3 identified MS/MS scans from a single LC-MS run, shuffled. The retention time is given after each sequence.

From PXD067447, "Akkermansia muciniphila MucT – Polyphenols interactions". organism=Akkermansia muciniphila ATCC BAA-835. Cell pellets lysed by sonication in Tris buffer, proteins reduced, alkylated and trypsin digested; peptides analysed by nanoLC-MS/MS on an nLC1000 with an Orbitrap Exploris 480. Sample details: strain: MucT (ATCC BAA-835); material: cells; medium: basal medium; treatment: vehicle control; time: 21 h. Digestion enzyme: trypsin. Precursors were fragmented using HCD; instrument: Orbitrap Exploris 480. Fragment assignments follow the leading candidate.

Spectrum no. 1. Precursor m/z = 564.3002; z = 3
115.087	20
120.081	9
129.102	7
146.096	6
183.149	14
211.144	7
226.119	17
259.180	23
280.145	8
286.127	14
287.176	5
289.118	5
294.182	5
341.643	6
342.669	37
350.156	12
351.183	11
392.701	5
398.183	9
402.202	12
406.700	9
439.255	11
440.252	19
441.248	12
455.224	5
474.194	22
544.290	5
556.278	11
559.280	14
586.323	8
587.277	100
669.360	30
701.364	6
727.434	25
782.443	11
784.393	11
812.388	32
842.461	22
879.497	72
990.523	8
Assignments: y2 +FK at 294.182, y3 +F at 441.248, y4 +D at 556.278, y5 +L at 669.360, y6 +I at 782.443, y7 +P at 879.497, y7^2 at 440.252, b4 at 474.194, b5 +L at 587.277, b6^2 +P at 342.669, b7 +Q at 812.388, b7^2 at 406.700, b8^2 +P at 455.224, y1-H2O at 129.102, y8-NH3 at 990.523, y9-NH3^2 at 544.290, b7-NH3^2 at 398.183, a5 at 559.280, a7 at 784.393, int. LP-CO at 183.149, int. LP at 211.144, int. PQ at 226.119, int. PILD at 439.255, int. PILDF at 586.323, imm(F) at 120.081
Leading candidate: SDRDLPQPILDFFK (firm)
RT (min): 43.1

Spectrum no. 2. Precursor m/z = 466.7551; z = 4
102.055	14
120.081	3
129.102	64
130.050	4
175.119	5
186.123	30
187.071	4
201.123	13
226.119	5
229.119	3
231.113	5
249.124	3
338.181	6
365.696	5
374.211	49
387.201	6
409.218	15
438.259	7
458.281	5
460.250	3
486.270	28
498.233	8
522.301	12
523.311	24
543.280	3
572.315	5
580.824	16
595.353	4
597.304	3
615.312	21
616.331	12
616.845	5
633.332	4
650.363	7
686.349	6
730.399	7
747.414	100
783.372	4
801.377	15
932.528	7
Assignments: y1 +R at 175.119, y2 +Y at 338.181, y3 +A at 409.218, y4 +I at 522.301, y5 +Q at 650.363, y6 +P at 747.414, y6^2 at 374.211, y7^2 +K at 438.259, y8 +G at 932.528, y9^2 +I at 523.311, y10^2 +D at 580.824, y13^2 +VEA at 730.399, y6-NH3^2 at 365.696, y10-NH3^2 at 572.315, b3-H2O at 387.201, b4-H2O at 486.270, b5-H2O at 615.312, b6-H2O at 686.349, b7-H2O at 801.377, a1 at 102.055, a2 at 249.124, int. GK at 186.123, int. AD at 187.071, int. VE-CO at 201.123, int. PQ at 226.119, int. VE at 229.119, imm(F) at 120.081
Leading candidate: EFKVEADIGKPQIAYR (firm)
RT (min): 24.9

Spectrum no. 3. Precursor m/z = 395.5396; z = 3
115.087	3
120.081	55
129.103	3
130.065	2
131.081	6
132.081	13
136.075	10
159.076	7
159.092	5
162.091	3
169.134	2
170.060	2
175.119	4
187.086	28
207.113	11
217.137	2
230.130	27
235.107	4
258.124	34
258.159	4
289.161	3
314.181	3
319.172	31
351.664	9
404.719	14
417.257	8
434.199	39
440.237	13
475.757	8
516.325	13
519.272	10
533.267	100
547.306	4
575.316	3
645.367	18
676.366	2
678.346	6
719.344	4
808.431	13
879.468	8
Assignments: y1 +R at 175.119, y2 +N at 289.161, y3 +K at 417.257, y4 +V at 516.325, y5 +E at 645.367, y6 +Y at 808.431, y6^2 at 404.719, y7 +A at 879.468, y7^2 at 440.237, y8^2 +A at 475.757, y9^2 +S at 519.272, b2 +FS at 235.107, y5-H2O^2 at 314.181, a2 at 207.113, imm(F) at 120.081, imm(Y) at 136.075
Leading candidate: FSAAYEVKNR (firm)
Probable co-eluting peptide: AWVDSGR [z=2] - b2 at 258.124, y3 at 319.172, y4 at 434.199, y5 at 533.267, y6 at 719.344
RT (min): 13.8